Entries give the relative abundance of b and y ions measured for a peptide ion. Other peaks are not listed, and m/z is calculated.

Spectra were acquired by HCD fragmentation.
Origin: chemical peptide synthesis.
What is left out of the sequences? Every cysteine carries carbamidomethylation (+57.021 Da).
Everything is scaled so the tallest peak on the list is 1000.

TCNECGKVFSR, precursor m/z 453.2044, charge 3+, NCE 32
175.119 | 194 "y1"
262.086 | 181 "b2"
262.151 | 123 "y2"
318.695 | 36 "y5^2"
347.206 | 40 "y6^2"
376.129 | 21 "b3"
409.219 | 416 "y3"
427.221 | 284 "y7^2"
491.742 | 213 "y8^2"
508.288 | 381 "y4"
548.764 | 1000 "y9^2"
628.779 | 611 "y10^2"
636.383 | 47 "y5"
693.404 | 165 "y6"
853.435 | 153 "y7"
982.477 | 52 "y8"

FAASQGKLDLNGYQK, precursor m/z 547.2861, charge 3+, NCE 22
147.113 | 21 "y1"
219.113 | 506 "b2"
275.171 | 10 "y2"
290.150 | 97 "b3"
305.153 | 3 "y5^2"
345.682 | 7 "b7^2"
361.695 | 7 "y6^2"
377.182 | 22 "b4"
402.224 | 9 "b8^2"
419.209 | 2 "y7^2"
438.235 | 7 "y3"
459.738 | 48 "b9^2"
475.751 | 5 "y8^2"
495.256 | 46 "y4"
505.241 | 18 "b5"
516.280 | 18 "b10^2"
539.798 | 7 "y9^2"
568.309 | 76 "y10^2"
573.301 | 4 "b11^2"
601.812 | 3 "b12^2"
609.299 | 36 "y5"
632.338 | 68 "y11^2"
675.854 | 251 "y12^2"
683.344 | 6 "b13^2"
690.357 | 13 "b7"
711.373 | 1000 "y13^2"
722.383 | 22 "y6"
746.891 | 270 "y14^2"
803.441 | 4 "b8"
837.410 | 17 "y7"
918.468 | 20 "b9"
950.494 | 14 "y8"
1031.552 | 5 "b10"
1135.611 | 6 "y10"

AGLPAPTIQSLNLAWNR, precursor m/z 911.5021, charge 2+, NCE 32
129.066 | 7 "b2"
175.119 | 105 "y1"
242.150 | 184 "b3"
289.162 | 168 "y2"
339.203 | 178 "b4"
410.240 | 241 "b5"
475.241 | 284 "y3"
507.293 | 17 "b6"
546.278 | 306 "y4"
551.294 | 15 "y9^2"
607.836 | 37 "y10^2"
608.340 | 116 "b7"
659.362 | 144 "y5"
706.886 | 975 "y12^2"
721.424 | 29 "b8"
742.404 | 85 "y13^2"
773.405 | 300 "y6"
790.931 | 377 "y14^2"
847.473 | 57 "y15^2"
849.483 | 21 "b9"
886.489 | 190 "y7"
973.521 | 563 "y8"
1101.580 | 663 "y9"
1214.664 | 240 "y10"
1315.712 | 143 "y11"
1412.765 | 1000 "y12"
1483.802 | 155 "y13"
1580.854 | 174 "y14"

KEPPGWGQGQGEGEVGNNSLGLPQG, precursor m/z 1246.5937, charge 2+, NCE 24
204.098 | 14 "y2"
258.145 | 21 "b2"
301.151 | 1000 "y3"
414.235 | 50 "y4"
471.256 | 51 "y5"
584.340 | 32 "y6"
671.372 | 22 "y7"
695.351 | 40 "b6"
752.373 | 12 "b7"
785.415 | 21 "y8"
880.431 | 35 "b8"
911.411 | 13 "b18^2"
937.453 | 23 "b9"
956.480 | 48 "y10"
1011.469 | 42 "b20^2"
1039.980 | 80 "b21^2"
1055.548 | 25 "y11"
1065.511 | 40 "b10"
1096.522 | 413 "b22^2"
1145.048 | 27 "b23^2"
1209.078 | 89 "b24^2"
1241.612 | 21 "y13"
1251.575 | 20 "b12"
1427.676 | 15 "y15"
1437.639 | 14 "b14"
1536.708 | 16 "b15"

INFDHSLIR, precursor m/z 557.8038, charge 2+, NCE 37
175.119 | 324 "y1"
228.134 | 344 "b2"
288.203 | 82 "y2"
313.193 | 309 "y5^2"
370.706 | 130 "y6^2"
375.203 | 15 "b3"
401.287 | 122 "y3"
444.240 | 203 "y7^2"
488.319 | 542 "y4"
490.230 | 8 "b4"
501.262 | 296 "y8^2"
625.378 | 1000 "y5"
627.289 | 16 "b5"
714.321 | 42 "b6"
740.405 | 456 "y6"
827.405 | 31 "b7"
887.473 | 387 "y7"
940.489 | 5 "b8"
1001.516 | 238 "y8"

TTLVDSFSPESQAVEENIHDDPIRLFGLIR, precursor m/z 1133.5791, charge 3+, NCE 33
175.119 | 190 "y1"
203.103 | 60 "b2"
316.187 | 196 "b3"
415.255 | 40 "b4"
542.853 | 222 "y9^2"
600.367 | 61 "y10^2"
839.973 | 125 "y14^2"
904.494 | 162 "y15^2"
969.016 | 34 "y16^2"
1018.550 | 54 "y17^2"
1054.068 | 118 "y18^2"
1084.699 | 693 "y9"
1161.614 | 304 "y20^2"
1199.726 | 184 "y10"
1274.661 | 1000 "y22^2"
1318.177 | 568 "y23^2"
1435.228 | 322 "y25^2"
1492.741 | 455 "y26^2"
1542.275 | 100 "y27^2"

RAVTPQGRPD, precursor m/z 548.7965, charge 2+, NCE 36
228.146 | 44 "b2"
231.098 | 857 "y2"
263.161 | 17 "b5^2"
327.214 | 88 "b3"
335.169 | 56 "y6^2"
355.701 | 16 "b7^2"
385.693 | 18 "y7^2"
387.199 | 25 "y3"
428.262 | 409 "b4"
433.751 | 1000 "b8^2"
444.220 | 52 "y4"
482.278 | 210 "b9^2"
525.314 | 14 "b5"
572.279 | 26 "y5"
653.373 | 216 "b6"
669.331 | 382 "y6"
710.394 | 203 "b7"
770.379 | 174 "y7"
869.448 | 225 "y8"
940.485 | 341 "y9"